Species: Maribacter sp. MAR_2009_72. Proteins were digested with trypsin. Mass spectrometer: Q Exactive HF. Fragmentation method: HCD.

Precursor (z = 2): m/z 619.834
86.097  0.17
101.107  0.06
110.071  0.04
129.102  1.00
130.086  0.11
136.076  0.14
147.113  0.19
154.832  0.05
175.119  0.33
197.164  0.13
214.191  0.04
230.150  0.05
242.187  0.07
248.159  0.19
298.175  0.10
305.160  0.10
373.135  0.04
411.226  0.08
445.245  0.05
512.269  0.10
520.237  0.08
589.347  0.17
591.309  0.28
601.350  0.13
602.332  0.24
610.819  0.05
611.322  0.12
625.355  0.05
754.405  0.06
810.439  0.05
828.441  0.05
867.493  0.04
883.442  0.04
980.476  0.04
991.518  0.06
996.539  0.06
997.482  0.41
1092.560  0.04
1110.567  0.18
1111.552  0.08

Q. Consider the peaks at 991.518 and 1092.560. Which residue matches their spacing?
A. The spacing of 101.042 matches threonine (T), whose residue mass is 101.048.

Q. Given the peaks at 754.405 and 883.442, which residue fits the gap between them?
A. Between the peaks lies a gap of 129.037, matching glutamate (E), for which the residue mass is 129.043.

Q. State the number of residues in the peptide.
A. It has 10 residues.

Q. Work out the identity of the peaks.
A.
- y1, 147.113
- y2, 248.159
- y3, 411.226
- y4, 512.269
- y5, 625.355
- y6, 754.405
- y7, 883.442
- y8, 997.482
- y9, 1110.567
- b2, 242.187
- b7, 828.441
- b8, 991.518
- b9, 1092.560
- y1-H2O, 129.102
- y1-NH3, 130.086
- y2-H2O, 230.150
- y8-NH3, 980.476
- b7-H2O, 810.439
- a1, 101.107
- a2, 214.191
- precursor-H2O++, 610.819
- precursor-NH3++, 611.322
- int. NEE, 373.135
- immonium L/I, 86.097
- immonium Y, 136.076

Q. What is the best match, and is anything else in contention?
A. KINEELTYTK [firm, 99%]

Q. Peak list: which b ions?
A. b2, b7, b8 and b9.

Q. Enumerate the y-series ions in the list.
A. y1, y2, y3, y4, y5, y6, y7, y8 and y9.

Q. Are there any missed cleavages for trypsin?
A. 1 left uncut: after K1.

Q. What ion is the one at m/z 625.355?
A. m/z 625.355 is due to y5, that is, the last 5 residues (LTYTK), charge 1+.